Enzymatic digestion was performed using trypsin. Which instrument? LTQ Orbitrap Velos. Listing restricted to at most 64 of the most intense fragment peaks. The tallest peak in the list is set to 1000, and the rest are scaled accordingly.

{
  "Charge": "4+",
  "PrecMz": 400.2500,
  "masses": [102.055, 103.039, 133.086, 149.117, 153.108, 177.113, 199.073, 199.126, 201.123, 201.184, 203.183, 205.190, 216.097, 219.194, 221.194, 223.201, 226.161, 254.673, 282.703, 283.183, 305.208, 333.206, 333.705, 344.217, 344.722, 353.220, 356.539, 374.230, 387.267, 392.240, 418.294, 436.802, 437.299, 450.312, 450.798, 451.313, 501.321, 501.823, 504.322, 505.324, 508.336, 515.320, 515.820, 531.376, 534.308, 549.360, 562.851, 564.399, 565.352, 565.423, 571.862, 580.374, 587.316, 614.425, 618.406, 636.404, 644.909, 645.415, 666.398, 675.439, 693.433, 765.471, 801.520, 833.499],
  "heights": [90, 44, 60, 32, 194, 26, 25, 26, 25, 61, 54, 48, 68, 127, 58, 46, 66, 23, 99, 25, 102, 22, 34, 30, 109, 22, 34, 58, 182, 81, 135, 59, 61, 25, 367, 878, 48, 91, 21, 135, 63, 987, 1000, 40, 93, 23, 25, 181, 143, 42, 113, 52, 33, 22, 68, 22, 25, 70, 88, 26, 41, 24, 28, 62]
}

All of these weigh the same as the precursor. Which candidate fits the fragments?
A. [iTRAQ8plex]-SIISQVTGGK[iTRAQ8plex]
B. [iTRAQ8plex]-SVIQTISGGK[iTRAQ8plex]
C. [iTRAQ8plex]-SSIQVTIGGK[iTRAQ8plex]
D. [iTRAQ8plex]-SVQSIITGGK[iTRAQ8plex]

The answer is A. Matched fragment ions of the b and y series: 13 for A, 9 for B, 7 for C and 9 for D.

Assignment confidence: secure, 99%
Assigned peaks:
* 216.097 = int. TGG
* 226.161 = y1(2+)
* 254.673 = y2(2+)
* 283.183 = y3(2+)
* 305.208 = tag ion
* 333.705 = y4(2+)
* 374.230 = y5-18(2+)
* 392.240 = b1
* 451.313 = y1
* 505.324 = b2
* 508.336 = y2
* 565.352 = y3
* 618.406 = b3
* 666.398 = y4
* 765.471 = y5
* 833.499 = b5